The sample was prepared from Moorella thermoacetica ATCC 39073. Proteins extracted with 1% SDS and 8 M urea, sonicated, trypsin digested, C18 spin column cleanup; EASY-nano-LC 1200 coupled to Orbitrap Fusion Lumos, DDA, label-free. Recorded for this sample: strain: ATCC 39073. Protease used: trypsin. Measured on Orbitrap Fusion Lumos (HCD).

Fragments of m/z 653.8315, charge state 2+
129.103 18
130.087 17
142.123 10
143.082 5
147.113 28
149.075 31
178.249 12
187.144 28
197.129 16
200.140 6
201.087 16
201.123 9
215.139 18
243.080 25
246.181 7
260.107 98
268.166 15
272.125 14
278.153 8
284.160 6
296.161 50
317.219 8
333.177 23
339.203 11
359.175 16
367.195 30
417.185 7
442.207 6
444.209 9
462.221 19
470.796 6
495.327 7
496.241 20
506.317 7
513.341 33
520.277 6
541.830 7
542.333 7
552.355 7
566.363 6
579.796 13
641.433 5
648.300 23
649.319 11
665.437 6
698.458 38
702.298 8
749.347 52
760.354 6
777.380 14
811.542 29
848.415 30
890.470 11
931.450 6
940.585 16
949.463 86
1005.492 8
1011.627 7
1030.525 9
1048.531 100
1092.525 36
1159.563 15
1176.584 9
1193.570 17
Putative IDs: {"ITSDLQEEIMK": "99%"}
PTMs: none | Precursor error: -0.1 ppm | Matched intensity: 20% | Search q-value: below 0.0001 | Residues whose order the peaks leave open: E8-I9
Peaks accounted for:
129.103 18 y1-H2O
130.087 17 y1-NH3
142.123 10 ?
143.082 5 ?
147.113 28 y1
149.075 31 ?
178.249 12 ?
187.144 28 a2
197.129 16 b2-H2O
200.140 6 ?
201.087 16 ?
201.123 9 ?
215.139 18 b2
243.080 25 ?
246.181 7 ?
260.107 98 ?
268.166 15 ?
272.125 14 ?
278.153 8 y2
284.160 6 b3-H2O
296.161 50 ?
317.219 8 ?
333.177 23 ?
339.203 11 ?
359.175 16 ?
367.195 30 ?
417.185 7 ?
442.207 6 ?
444.209 9 ?
462.221 19 ?
470.796 6 ?
495.327 7 ?
496.241 20 ?
506.317 7 ?
513.341 33 ?
520.277 6 y4
541.830 7 ?
542.333 7 ?
552.355 7 ?
566.363 6 ?
579.796 13 ?
641.433 5 ?
648.300 23 ?
649.319 11 y5
665.437 6 ?
698.458 38 ?
702.298 8 ?
749.347 52 ?
760.354 6 y6-NH3
777.380 14 y6
811.542 29 ?
848.415 30 ?
890.470 11 y7
931.450 6 ?
940.585 16 ?
949.463 86 ?
1005.492 8 y8
1011.627 7 ?
1030.525 9 ?
1048.531 100 ?
1092.525 36 y9
1159.563 15 ?
1176.584 9 ?
1193.570 17 y10
Probably mixed in: MQVTVTWEGEK, 2+, precursor 654.32. Ions: b2 260.107, y3 333.177, b3 359.175, y4 462.221, y5 648.300, y6 749.347, y7 848.415, y8 949.463, y9 1048.531, y10 1176.584